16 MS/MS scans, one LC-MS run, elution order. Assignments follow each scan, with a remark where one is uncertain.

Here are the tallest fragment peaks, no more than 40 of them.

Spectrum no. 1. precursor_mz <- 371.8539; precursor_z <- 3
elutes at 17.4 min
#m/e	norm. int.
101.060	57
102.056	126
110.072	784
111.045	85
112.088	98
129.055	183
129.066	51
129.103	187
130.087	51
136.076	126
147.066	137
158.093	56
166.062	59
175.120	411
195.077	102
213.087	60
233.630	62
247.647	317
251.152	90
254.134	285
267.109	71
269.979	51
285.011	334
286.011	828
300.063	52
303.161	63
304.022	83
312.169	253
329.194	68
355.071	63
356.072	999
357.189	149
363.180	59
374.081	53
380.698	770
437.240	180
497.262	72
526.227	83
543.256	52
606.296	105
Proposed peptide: EE[-18.0106]IHEYRR
Certainty: 0.45
Other contenders: E[-18.0106]EIHEYRR (prob. 0.45)
Explained peaks for the leading candidate:
102.056 a1
110.072 Imm-H
112.088 Imm-R-17
136.076 Imm-Y
158.093 y1-17
175.120 y1
213.087 a2
247.647 y3(2+)
251.152 internal-IH
254.134 y5(3+)
267.109 internal-HE
303.161 y4-18(2+)
312.169 y4(2+)
380.698 y5(2+)
437.240 y6(2+)
543.256 internal-IHEY

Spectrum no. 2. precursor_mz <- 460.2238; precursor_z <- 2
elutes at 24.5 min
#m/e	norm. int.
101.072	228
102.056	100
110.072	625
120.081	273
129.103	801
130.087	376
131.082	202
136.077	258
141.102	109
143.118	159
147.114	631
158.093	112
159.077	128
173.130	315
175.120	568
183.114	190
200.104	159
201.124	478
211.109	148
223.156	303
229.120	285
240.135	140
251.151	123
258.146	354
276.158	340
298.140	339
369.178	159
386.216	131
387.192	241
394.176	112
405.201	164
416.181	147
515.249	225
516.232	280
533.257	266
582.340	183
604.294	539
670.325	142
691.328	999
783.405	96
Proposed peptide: [+27.9949]-SLSAQEEK
Certainty: 0.90
Chemical formula: C37H62N10O17
Monoisotopic mass: 918.4294 Da
Intensity explained: 66%
Explained peaks:
101.072 Imm-Q
102.056 Imm-E
129.103 y1-18
130.087 y1-17
131.082 internal-SA-28
147.114 y1
159.077 internal-SA
200.104 internal-AQ
201.124 a2
211.109 b2-18
229.120 b2
258.146 y2-18
276.158 y2
298.140 b3-18
369.178 b4-18
387.192 b4
405.201 y3
416.181 internal-SAQE
515.249 b5
516.232 y4-17
533.257 y4
604.294 y5
691.328 y6

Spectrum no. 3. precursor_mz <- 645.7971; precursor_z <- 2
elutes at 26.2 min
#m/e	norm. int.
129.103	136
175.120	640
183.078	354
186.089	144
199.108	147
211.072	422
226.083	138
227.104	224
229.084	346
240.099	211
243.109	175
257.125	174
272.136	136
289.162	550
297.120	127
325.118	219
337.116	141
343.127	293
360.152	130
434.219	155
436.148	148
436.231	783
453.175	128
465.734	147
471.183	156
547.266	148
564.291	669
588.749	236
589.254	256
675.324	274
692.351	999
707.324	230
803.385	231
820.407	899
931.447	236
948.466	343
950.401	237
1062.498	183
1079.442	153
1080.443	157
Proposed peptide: [+27.9949]-EANQQQQFNR
Certainty: 0.80
Other contenders: another sequence or form (prob. 0.20)
Explained peaks:
175.120 y1
186.089 internal-AN
211.072 b2-18
229.084 b2
243.109 internal-NQ
257.125 internal-QQ
272.136 y2-17
289.162 y2
325.118 b3-18
343.127 b3
436.231 y3
453.175 b4-18
471.183 b4
547.266 y4-17
564.291 y4
675.324 y5-17
692.351 y5
803.385 y6-17
820.407 y6
931.447 y7-17
948.466 y7
1062.498 y8

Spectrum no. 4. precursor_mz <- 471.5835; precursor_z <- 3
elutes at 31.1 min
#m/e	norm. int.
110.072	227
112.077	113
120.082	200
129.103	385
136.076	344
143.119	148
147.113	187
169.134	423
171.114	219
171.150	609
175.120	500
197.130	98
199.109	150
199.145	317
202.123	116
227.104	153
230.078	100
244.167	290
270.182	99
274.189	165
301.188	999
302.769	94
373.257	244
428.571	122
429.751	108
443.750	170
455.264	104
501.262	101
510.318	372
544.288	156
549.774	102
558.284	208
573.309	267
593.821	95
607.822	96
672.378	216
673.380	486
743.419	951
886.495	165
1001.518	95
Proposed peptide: TPVNDGK[+27.9949]YHVVR
Certainty: 0.90
Chemical formula: C62H97N19O19
Monoisotopic mass: 1411.7208 Da
Intensity explained: 37%
Explained peaks:
110.072 Imm-H
136.076 Imm-Y
171.114 a2
175.120 y1
199.109 b2
270.182 a3
274.189 y2
373.257 y3
443.750 y7(2+)
501.262 y8(2+)
510.318 y4
549.774 y9-17(2+)
558.284 y9(2+)
607.822 y10(2+)
673.380 y5
886.495 y7
1001.518 y8

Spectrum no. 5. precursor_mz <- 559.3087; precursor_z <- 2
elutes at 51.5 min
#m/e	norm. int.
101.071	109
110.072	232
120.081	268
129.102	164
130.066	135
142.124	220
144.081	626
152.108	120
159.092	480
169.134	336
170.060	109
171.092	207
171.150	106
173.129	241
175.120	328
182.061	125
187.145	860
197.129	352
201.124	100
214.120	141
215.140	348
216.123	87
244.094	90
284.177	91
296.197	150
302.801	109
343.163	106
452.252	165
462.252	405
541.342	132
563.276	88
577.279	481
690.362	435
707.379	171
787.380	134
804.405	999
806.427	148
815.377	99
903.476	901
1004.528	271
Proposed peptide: LTVNLDC[+71.0371]IR
Certainty: 0.35
Other contenders: LTVNLDC[+71.0371]LR (prob. 0.35); another sequence or form (prob. 0.30)
Explained peaks for the leading candidate:
173.129 internal-TV-28
175.120 y1
187.145 a2
197.129 b2-18
201.124 internal-TV
214.120 internal-VN
215.140 b2
296.197 b3-18
343.163 internal-NLD
462.252 y3
541.342 b5
577.279 y4
690.362 y5
787.380 y6-17
804.405 y6
903.476 y7
1004.528 y8

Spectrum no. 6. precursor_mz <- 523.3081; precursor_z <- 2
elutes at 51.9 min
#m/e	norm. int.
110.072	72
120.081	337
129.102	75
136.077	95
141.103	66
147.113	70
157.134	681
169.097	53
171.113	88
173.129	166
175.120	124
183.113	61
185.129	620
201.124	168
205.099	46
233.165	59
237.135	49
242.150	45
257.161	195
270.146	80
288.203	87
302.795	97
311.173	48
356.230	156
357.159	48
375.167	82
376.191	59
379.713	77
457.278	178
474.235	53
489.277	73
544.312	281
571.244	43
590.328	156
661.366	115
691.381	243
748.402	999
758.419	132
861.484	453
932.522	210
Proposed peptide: not identified

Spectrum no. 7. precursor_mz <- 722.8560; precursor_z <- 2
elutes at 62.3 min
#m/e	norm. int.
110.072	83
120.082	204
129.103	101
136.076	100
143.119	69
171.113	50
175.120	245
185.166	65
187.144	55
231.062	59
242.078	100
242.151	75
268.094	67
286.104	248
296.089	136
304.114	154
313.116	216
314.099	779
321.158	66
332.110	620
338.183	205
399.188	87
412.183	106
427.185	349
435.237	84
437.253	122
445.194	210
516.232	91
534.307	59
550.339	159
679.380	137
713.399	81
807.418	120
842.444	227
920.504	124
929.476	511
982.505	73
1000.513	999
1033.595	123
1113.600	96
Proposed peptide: [+27.9949]-SDTIASYELVYR
Certainty: 0.90
Chemical formula: C64H97N15O23
Monoisotopic mass: 1443.6882 Da
Intensity explained: 70%
Explained peaks:
136.076 Imm-Y
175.120 y1
231.062 b2
304.114 a3
314.099 b3-18
321.158 y2-17
332.110 b3
338.183 y2
427.185 b4-18
437.253 y3
445.194 b4
516.232 b5
550.339 y4
679.380 y5
842.444 y6
929.476 y7
982.505 y8-18
1000.513 y8
1113.600 y9

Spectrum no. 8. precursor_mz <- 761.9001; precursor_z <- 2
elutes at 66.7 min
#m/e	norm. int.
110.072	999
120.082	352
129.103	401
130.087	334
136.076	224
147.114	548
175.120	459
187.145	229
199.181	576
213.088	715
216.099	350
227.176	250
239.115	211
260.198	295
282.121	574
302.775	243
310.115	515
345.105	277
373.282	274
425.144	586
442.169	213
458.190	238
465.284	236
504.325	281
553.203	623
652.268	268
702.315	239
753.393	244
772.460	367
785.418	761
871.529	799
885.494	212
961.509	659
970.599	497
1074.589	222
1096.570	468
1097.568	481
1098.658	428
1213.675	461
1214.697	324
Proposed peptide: [+27.9949]-SGHDQVVELLLER
Certainty: 0.80
Other contenders: another sequence or form (prob. 0.20)
Explained peaks:
110.072 Imm-H
175.120 y1
199.181 internal-LL-28
227.176 internal-LL
282.121 a3
310.115 b3
425.144 b4
553.203 b5
652.268 b6
753.393 parent-17(2+)
772.460 y6
871.529 y7
970.599 y8
1098.658 y9
1213.675 y10

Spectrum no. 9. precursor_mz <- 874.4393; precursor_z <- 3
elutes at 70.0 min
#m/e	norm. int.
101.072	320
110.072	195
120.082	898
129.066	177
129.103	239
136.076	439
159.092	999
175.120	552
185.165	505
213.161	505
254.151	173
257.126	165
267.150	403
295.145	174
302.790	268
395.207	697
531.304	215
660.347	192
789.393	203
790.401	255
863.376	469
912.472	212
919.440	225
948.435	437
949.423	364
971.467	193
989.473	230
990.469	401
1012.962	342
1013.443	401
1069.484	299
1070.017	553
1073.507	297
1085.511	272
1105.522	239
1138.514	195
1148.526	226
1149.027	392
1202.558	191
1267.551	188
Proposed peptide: VLLSAIEGIPGSDYVNANYIDGYR plus a sodium ion in place of a proton (+21.982 Da), site not determined
Certainty: 0.40
Other contenders: another sequence or form (prob. 0.60)
Explained peaks:
136.076 Imm-Y
175.120 y1
185.165 a2
213.161 b2
395.207 y3
863.376 y15(2+)
948.435 y17(2+)
971.467 y8
1012.962 y18(2+)
1069.484 y19(2+)
1085.511 y9
1148.526 y21(2+)
1149.027 y21(2+) M+1

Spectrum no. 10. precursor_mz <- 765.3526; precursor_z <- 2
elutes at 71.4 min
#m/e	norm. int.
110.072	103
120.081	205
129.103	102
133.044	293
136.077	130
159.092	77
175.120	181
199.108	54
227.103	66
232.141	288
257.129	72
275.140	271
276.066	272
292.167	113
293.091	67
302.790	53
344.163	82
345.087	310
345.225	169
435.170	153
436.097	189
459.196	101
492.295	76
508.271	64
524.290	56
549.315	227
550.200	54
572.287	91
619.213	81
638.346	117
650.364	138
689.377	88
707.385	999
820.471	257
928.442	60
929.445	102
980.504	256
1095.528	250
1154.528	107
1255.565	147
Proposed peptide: [+27.9949]-FVC[+57.0215]DC[+57.0215]IGTGFLGR
Certainty: 0.85
Other contenders: another sequence or form (prob. 0.15)
Chemical formula: C66H100N18O20S2
Monoisotopic mass: 1528.6803 Da
Intensity explained: 70%
Explained peaks:
120.081 Imm-F
133.044 Imm-C(cam)
175.120 y1
232.141 y2
257.129 b2-18
275.140 b2
276.066 internal-C[+57.0215]D
345.225 y3
435.170 b3
436.097 internal-C[+57.0215]DC[+57.0215]
492.295 y4
549.315 y5
550.200 b4
650.364 y6
689.377 y7-18
707.385 y7
820.471 y8
980.504 y9
1095.528 y10
1255.565 y11

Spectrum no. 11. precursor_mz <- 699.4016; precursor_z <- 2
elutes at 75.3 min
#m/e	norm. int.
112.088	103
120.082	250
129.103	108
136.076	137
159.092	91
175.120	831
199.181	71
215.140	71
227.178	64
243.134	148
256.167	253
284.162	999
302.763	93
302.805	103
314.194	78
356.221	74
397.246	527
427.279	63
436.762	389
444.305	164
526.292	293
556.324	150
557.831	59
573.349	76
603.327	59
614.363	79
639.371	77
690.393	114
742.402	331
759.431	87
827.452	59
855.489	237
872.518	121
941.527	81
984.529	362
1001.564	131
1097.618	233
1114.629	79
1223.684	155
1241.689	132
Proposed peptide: [+27.9949]-AALLELWELRR
Certainty: 0.90
Chemical formula: C64H104N18O17
Monoisotopic mass: 1396.7827 Da
Intensity explained: 86%
Explained peaks:
112.088 Imm-R-17
159.092 Imm-W
175.120 y1
199.181 internal-LL-28
215.140 internal-LE-28
227.178 internal-LL
243.134 internal-LE
256.167 a3
284.162 b3
314.194 y2-17
356.221 internal-LLE
397.246 b4
427.279 y3-17
436.762 y6(2+)
444.305 y3
526.292 b5
556.324 y4-17
557.831 y8(2+)
573.349 y4
614.363 y9(2+)
639.371 b6
690.393 parent-18(2+)
742.402 y5-17
759.431 y5
855.489 y6-17
872.518 y6
984.529 y7-17
1001.564 y7
1097.618 y8-17
1114.629 y8
1223.684 b10

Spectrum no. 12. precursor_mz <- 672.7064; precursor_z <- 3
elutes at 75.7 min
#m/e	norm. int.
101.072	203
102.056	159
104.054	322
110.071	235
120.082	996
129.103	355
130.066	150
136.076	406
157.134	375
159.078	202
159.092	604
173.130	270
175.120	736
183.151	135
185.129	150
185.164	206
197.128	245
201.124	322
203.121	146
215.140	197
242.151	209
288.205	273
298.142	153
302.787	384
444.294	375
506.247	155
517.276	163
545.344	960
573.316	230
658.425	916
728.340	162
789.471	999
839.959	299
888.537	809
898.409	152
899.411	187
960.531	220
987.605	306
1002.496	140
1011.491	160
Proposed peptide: ALWENNSTIVVMLTK[+27.9949]LR
Certainty: 0.90
Chemical formula: C90H150N24O26S
Monoisotopic mass: 2015.0874 Da
Intensity explained: 58%
Explained peaks:
102.056 Imm-E
104.054 Imm-M
157.134 a2
159.092 Imm-W
175.120 y1
185.129 b2
197.128 internal-TI-18
215.140 internal-TI
288.205 y2
444.294 y3
545.344 y4
658.425 y5
728.340 b6
789.471 y6
888.537 y7
898.409 b8-18
987.605 y8
1011.491 b9-18

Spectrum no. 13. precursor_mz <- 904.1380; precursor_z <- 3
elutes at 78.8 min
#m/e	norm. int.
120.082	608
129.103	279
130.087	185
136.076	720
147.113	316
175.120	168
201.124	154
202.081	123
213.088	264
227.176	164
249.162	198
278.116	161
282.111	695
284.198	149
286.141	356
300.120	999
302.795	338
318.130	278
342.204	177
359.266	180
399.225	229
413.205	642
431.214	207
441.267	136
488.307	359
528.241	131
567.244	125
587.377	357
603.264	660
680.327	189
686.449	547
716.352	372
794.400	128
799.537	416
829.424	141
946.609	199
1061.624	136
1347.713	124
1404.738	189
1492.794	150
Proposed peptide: [+27.9949]-TTSLDGLILYNSGDGNDFIVVELVK
Certainty: 0.90
Chemical formula: C121H192N28O42
Monoisotopic mass: 2709.3749 Da
Intensity explained: 83%
Explained peaks:
120.082 Imm-F
129.103 y1-18
130.087 y1-17
136.076 Imm-Y
147.113 y1
201.124 internal-SL
202.081 internal-NS
213.088 b2-18
227.176 internal-LI
278.116 internal-YN
284.198 internal-GLI
286.141 internal-LDG
300.120 b3-18
318.130 b3
342.204 internal-VEL
359.266 y3
399.225 internal-LDGL
413.205 b4-18
431.214 b4
488.307 y4
528.241 b5-18
587.377 y5
603.264 b6
686.449 y6
716.352 b7
794.400 y15-18(2+)
799.537 y7
829.424 b8
946.609 y8
1061.624 y9
1347.713 y12
1404.738 y13

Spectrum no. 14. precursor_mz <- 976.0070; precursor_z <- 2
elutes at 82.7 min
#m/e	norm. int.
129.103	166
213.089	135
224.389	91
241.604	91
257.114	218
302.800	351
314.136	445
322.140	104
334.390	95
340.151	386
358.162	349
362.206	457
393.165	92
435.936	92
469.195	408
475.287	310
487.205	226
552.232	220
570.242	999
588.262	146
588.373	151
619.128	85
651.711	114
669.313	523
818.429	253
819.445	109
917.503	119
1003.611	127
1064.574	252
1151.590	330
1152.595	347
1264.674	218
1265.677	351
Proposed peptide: [+27.9949]-VETETVLSFVDDIISGAK
Certainty: 0.90
Chemical formula: C86H139N19O32
Monoisotopic mass: 1949.9834 Da
Intensity explained: 70%
Explained peaks:
129.103 y1-18
257.114 b2
340.151 b3-18
358.162 b3
362.206 y4
469.195 b4-18
475.287 y5
487.205 b4
570.242 b5-18
588.262 b5
588.373 y6
669.313 b6-18
818.429 y8
917.503 y9
1064.574 y10
1151.590 y11
1152.595 y11 M+1
1264.674 y12

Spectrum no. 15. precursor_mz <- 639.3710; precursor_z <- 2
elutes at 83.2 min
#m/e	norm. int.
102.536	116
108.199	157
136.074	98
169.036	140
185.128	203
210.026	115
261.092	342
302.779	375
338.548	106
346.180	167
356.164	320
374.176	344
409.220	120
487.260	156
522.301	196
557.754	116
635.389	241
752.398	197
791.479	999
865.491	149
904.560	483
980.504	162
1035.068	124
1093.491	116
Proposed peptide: [+27.9949]-MTIIGVILSFR
Certainty: 0.85
Other contenders: another sequence or form (prob. 0.15)
Chemical formula: C59H100N14O15S
Monoisotopic mass: 1276.7213 Da
Intensity explained: 61%
Explained peaks:
261.092 b2
346.180 a3
356.164 b3-18
374.176 b3
409.220 y3
487.260 b4
522.301 y4
635.389 y5
791.479 y7
904.560 y8

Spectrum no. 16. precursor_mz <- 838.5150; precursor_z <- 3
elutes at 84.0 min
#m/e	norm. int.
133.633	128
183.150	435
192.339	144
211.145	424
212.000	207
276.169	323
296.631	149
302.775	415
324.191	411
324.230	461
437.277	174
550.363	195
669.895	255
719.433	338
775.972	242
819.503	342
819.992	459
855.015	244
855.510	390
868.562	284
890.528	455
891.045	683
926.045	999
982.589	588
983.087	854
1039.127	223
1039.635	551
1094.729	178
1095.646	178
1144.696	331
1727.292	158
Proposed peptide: [+27.9949]-VVPILLAAASLVGGGLVALRLPETR
Certainty: 0.40
Other contenders: another sequence or form (prob. 0.60)
Explained peaks:
183.150 internal-PI-28
211.145 internal-PI
276.169 y2
324.191 b3
324.230 internal-PIL
437.277 b4
550.363 b5
669.895 y13(2+)
719.433 y14(2+)
775.972 y15(2+)
819.503 y16(2+)
855.015 y17(2+)
855.510 y17(2+) M+1
890.528 y18(2+)
926.045 y19(2+)
982.589 y20(2+)
983.087 y20(2+) M+1
1039.127 y21(2+)

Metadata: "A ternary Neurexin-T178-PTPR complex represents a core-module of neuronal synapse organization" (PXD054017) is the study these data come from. The study's record names Mus musculus and Rattus norvegicus. Brain or neuron membrane fractions solubilized in CL-91, affinity-purified, run briefly on SDS-PAGE, lanes cut in two sections, in-gel trypsin digest; nanoLC C18, acetic acid/acetonitrile gradient, Orbitrap Elite (CID top10) or Q Exactive HF-X (HCD top25), positive mode. The proteins underwent trypsin digestion. The data were collected using HCD fragmentation.